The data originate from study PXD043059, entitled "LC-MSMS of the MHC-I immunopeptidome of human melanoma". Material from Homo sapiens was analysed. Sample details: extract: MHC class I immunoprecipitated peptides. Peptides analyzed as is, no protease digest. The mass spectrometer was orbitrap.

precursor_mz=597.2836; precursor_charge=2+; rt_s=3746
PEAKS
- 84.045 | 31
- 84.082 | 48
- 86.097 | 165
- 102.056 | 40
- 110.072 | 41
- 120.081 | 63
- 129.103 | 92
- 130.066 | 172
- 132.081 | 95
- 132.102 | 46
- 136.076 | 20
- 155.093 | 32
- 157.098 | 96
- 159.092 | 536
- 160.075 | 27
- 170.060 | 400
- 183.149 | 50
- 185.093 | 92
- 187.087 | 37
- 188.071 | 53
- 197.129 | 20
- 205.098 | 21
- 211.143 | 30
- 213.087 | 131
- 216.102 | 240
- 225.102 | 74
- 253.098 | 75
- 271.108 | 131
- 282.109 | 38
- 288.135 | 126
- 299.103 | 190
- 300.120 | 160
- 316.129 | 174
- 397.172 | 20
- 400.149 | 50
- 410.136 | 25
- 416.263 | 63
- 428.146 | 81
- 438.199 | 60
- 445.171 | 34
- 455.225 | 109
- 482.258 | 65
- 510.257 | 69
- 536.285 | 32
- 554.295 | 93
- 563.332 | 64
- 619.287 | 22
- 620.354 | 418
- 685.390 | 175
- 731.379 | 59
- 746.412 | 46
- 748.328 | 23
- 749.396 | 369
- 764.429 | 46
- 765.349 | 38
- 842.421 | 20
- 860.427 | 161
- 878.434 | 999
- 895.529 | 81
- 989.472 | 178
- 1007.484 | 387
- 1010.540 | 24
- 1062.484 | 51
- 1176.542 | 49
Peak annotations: 132.102 (y(1)+ +I), 416.263 (y(3)+ +RQ), 563.332 (y(4)+ +F), 620.354 (y(5)+ +G), 749.396 (y(6)+ +E), 878.434 (y(7)+ +E), 1007.484 (y(8)+ +E), 316.129 (b(2)+ +WE), 445.171 (b(3)+ +E), 731.379 (y(6)-H2O+), 860.427 (y(7)-H2O+), 989.472 (y(8)-H2O+), 288.135 (a(2)+), 205.098 (int(GF)), 84.045 (imm. E-H2O), 86.097 (imm. L/I), 102.056 (imm. E), 120.081 (imm. F), 159.092 (imm. W)
Ranking: {"WEEEGFRQI": "confident, 99%"}
Modifications: none | Theoretical neutral mass: 1192.5513 Da | Intensity explained: 53% | Bond coverage: 7 of 8 | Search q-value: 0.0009 | From protein: UDP-N-acetylhexosamine pyrophosphorylase-like protein 1 (UAP1L1, Q3KQV9) | Taxon: Homo sapiens
Further peaks fit a co-eluting peptide: SPDPLPDNKVL [z=2] - 185.093 (b(2)+), 300.120 (b(3)+), 397.172 (b(4)+), 510.257 (b(5)+), 685.390 (y(6)+), 895.529 (y(8)+)